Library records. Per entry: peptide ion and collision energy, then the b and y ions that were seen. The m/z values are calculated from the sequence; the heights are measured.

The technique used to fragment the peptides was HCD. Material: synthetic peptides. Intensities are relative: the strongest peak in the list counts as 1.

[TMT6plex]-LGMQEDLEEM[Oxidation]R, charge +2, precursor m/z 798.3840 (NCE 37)
x: 175.119 | rel_int: 0.400 | ion: y1
x: 322.154 | rel_int: 0.100 | ion: y2
x: 343.254 | rel_int: 0.390 | ion: b1
x: 400.276 | rel_int: 0.240 | ion: b2
x: 451.197 | rel_int: 0.040 | ion: y3
x: 469.200 | rel_int: 0.020 | ion: y7++
x: 531.316 | rel_int: 0.280 | ion: b3
x: 659.375 | rel_int: 0.230 | ion: b4
x: 693.324 | rel_int: 0.060 | ion: y5
x: 788.417 | rel_int: 0.180 | ion: b5
x: 903.444 | rel_int: 1.000 | ion: b6
x: 1016.528 | rel_int: 0.220 | ion: b7
x: 1145.571 | rel_int: 0.320 | ion: b8
x: 1274.614 | rel_int: 0.220 | ion: b9
x: 1421.649 | rel_int: 0.020 | ion: b10

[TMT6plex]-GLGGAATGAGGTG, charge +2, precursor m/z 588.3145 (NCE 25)
x: 177.087 | rel_int: 0.333 | ion: y2
x: 234.108 | rel_int: 0.131 | ion: y3
x: 291.130 | rel_int: 0.083 | ion: y4
x: 362.167 | rel_int: 0.071 | ion: y5
x: 400.276 | rel_int: 0.060 | ion: b2
x: 419.188 | rel_int: 0.143 | ion: y6
x: 457.297 | rel_int: 0.024 | ion: b3
x: 514.319 | rel_int: 0.048 | ion: b4
x: 520.236 | rel_int: 0.119 | ion: y7
x: 585.356 | rel_int: 0.322 | ion: b5
x: 656.393 | rel_int: 0.726 | ion: b6
x: 757.441 | rel_int: 0.536 | ion: b7
x: 814.462 | rel_int: 0.405 | ion: b8
x: 885.499 | rel_int: 1.000 | ion: b9
x: 942.521 | rel_int: 0.500 | ion: b10
x: 999.542 | rel_int: 0.322 | ion: b11

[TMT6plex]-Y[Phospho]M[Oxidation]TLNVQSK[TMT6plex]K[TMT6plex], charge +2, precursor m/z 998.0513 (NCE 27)
x: 376.276 | rel_int: 1.000 | ion: y1
x: 473.200 | rel_int: 0.470 | ion: b1
x: 620.235 | rel_int: 0.200 | ion: b2
x: 688.437 | rel_int: 0.170 | ion: y8++
x: 721.283 | rel_int: 0.160 | ion: b3
x: 733.534 | rel_int: 0.390 | ion: y2
x: 820.566 | rel_int: 0.780 | ion: y3
x: 834.367 | rel_int: 0.450 | ion: b4
x: 1047.478 | rel_int: 0.390 | ion: b6
x: 1047.693 | rel_int: 0.410 | ion: y5
x: 1161.736 | rel_int: 0.500 | ion: y6
x: 1175.537 | rel_int: 0.270 | ion: b7
x: 1274.820 | rel_int: 0.170 | ion: y7

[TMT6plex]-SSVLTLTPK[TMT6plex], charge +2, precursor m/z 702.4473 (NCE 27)
x: 317.202 | rel_int: 0.130 | ion: b1
x: 376.276 | rel_int: 0.080 | ion: y1
x: 404.234 | rel_int: 0.120 | ion: b2
x: 473.328 | rel_int: 1.000 | ion: y2
x: 503.303 | rel_int: 0.240 | ion: b3
x: 574.376 | rel_int: 0.310 | ion: y3
x: 616.387 | rel_int: 0.260 | ion: b4
x: 687.460 | rel_int: 0.110 | ion: y4
x: 717.434 | rel_int: 0.120 | ion: b5
x: 788.508 | rel_int: 0.120 | ion: y5
x: 830.518 | rel_int: 0.100 | ion: b6
x: 901.592 | rel_int: 0.090 | ion: y6
x: 931.566 | rel_int: 0.190 | ion: b7
x: 1000.660 | rel_int: 0.020 | ion: y7

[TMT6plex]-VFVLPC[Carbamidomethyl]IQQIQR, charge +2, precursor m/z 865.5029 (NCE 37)
x: 175.119 | rel_int: 0.260 | ion: y1
x: 303.178 | rel_int: 0.050 | ion: y2
x: 329.239 | rel_int: 1.000 | ion: b1
x: 416.262 | rel_int: 0.020 | ion: y3
x: 476.307 | rel_int: 0.590 | ion: b2
x: 521.777 | rel_int: 0.020 | ion: y8++
x: 544.320 | rel_int: 0.050 | ion: y4
x: 575.375 | rel_int: 0.620 | ion: b3
x: 672.379 | rel_int: 0.040 | ion: y5
x: 688.460 | rel_int: 0.550 | ion: b4
x: 785.463 | rel_int: 0.060 | ion: y6
x: 945.543 | rel_int: 0.120 | ion: b6
x: 1042.546 | rel_int: 0.680 | ion: y8
x: 1058.627 | rel_int: 0.050 | ion: b7
x: 1155.630 | rel_int: 0.250 | ion: y9
x: 1186.686 | rel_int: 0.030 | ion: b8
x: 1254.699 | rel_int: 0.190 | ion: y10
x: 1401.767 | rel_int: 0.450 | ion: y11

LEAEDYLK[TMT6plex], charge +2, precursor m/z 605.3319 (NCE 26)
x: 243.134 | rel_int: 0.630 | ion: b2
x: 314.171 | rel_int: 0.240 | ion: b3
x: 376.276 | rel_int: 0.870 | ion: y1
x: 443.214 | rel_int: 0.120 | ion: b4
x: 484.269 | rel_int: 0.110 | ion: y6++
x: 489.360 | rel_int: 1.000 | ion: y2
x: 558.241 | rel_int: 0.150 | ion: b5
x: 652.423 | rel_int: 0.500 | ion: y3
x: 721.304 | rel_int: 0.140 | ion: b6
x: 767.450 | rel_int: 0.620 | ion: y4
x: 896.493 | rel_int: 0.410 | ion: y5
x: 967.530 | rel_int: 0.690 | ion: y6
x: 1096.572 | rel_int: 0.040 | ion: y7

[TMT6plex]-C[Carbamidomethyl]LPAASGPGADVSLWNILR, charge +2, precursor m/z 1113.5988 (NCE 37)
x: 175.119 | rel_int: 0.100 | ion: y1
x: 288.203 | rel_int: 0.030 | ion: y2
x: 390.201 | rel_int: 1.000 | ion: b1
x: 503.285 | rel_int: 0.560 | ion: b2
x: 515.330 | rel_int: 0.050 | ion: y4
x: 600.338 | rel_int: 0.030 | ion: b3
x: 671.375 | rel_int: 0.160 | ion: b4
x: 701.409 | rel_int: 0.050 | ion: y5
x: 742.412 | rel_int: 0.140 | ion: b5
x: 814.493 | rel_int: 0.030 | ion: y6
x: 829.444 | rel_int: 0.120 | ion: b6
x: 886.465 | rel_int: 0.110 | ion: b7
x: 901.525 | rel_int: 0.050 | ion: y7
x: 1000.594 | rel_int: 0.260 | ion: y8
x: 1115.621 | rel_int: 0.040 | ion: y9
x: 1226.604 | rel_int: 0.050 | ion: b11
x: 1243.679 | rel_int: 0.030 | ion: y11
x: 1340.732 | rel_int: 0.070 | ion: y12
x: 1397.754 | rel_int: 0.090 | ion: y13
x: 1484.786 | rel_int: 0.070 | ion: y14
x: 1723.913 | rel_int: 0.120 | ion: y17